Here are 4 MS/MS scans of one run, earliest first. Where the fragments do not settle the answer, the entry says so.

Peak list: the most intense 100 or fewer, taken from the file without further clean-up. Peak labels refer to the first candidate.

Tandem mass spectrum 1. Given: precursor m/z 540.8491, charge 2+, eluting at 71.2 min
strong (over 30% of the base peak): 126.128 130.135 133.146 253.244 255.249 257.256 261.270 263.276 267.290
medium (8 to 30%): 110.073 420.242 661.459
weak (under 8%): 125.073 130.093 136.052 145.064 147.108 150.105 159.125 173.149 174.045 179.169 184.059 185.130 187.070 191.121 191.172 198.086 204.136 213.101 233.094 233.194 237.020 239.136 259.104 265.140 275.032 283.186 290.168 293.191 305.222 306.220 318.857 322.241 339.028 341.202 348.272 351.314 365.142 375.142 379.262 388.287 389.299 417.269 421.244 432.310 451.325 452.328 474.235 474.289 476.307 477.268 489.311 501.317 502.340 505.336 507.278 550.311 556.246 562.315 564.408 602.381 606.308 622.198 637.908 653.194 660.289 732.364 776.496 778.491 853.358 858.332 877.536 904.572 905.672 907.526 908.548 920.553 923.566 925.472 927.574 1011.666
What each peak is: -
Candidate: unidentified

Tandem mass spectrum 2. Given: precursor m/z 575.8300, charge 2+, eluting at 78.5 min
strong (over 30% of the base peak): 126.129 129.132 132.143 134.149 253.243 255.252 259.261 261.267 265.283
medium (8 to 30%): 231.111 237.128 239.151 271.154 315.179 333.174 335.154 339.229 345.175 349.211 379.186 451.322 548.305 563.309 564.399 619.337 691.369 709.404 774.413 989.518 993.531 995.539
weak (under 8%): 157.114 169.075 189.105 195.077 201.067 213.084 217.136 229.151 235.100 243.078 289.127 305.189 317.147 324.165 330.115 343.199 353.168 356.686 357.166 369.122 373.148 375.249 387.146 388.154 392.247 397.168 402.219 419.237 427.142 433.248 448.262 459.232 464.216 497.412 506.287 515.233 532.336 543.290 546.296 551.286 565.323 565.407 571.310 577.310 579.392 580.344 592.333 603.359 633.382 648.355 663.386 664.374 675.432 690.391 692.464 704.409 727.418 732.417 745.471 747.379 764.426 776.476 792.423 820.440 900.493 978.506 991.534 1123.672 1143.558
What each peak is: -
Candidate: unidentified

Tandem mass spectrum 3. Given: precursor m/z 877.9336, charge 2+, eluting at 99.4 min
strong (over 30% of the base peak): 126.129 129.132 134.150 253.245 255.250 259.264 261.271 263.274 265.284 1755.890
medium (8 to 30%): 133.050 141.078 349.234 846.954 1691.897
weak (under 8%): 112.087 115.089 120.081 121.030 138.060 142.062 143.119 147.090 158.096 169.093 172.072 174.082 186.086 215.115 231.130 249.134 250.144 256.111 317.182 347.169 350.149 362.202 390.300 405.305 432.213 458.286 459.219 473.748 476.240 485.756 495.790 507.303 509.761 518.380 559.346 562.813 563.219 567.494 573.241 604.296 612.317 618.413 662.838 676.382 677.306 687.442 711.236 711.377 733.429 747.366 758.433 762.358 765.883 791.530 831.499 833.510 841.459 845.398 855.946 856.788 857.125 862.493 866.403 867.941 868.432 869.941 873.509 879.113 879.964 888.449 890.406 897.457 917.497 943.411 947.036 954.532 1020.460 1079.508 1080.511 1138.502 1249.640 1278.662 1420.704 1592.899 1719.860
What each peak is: -
Candidate: unknown

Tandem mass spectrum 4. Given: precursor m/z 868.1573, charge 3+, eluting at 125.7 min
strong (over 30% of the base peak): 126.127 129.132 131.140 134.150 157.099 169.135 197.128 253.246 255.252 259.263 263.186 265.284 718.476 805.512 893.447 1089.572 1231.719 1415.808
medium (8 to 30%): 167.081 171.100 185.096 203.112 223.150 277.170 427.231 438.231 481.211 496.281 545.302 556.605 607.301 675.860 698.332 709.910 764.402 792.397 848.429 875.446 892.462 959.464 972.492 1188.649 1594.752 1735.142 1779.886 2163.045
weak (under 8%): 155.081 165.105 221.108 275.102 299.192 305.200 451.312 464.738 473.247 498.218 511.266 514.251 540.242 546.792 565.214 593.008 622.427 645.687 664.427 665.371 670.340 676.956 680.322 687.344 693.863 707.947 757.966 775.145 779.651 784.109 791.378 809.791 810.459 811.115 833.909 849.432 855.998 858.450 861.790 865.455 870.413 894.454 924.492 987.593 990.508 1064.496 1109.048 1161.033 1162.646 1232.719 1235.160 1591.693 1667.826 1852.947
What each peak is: -
Candidate: no confident match
Some peaks fit a peptide that may have been co-isolated: [+304.2071]-GVDSETPVVPSPSEISPGLK[+304.2071], charge 3, m/z 868.49; its peaks: y4 718.476, y5 805.512, b7 990.508, b8 1089.572, b9 1188.649, y9 1231.719, y11 1415.808

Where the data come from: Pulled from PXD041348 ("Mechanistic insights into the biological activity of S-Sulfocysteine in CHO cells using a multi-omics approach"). Species of origin: Cricetulus griseus. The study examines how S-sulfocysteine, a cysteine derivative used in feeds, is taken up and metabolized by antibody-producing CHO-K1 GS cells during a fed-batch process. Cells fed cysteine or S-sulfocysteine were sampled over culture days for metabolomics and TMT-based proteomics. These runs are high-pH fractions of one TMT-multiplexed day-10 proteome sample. Conditions of this sample: run type: fraction series; strain: CHO-K1 GS; material: cells; extract: tryptic peptides, high pH reversed-phase fraction; fraction: fraction 2. Protein digestion was performed with trypsin. The data come from timsTOF Pro.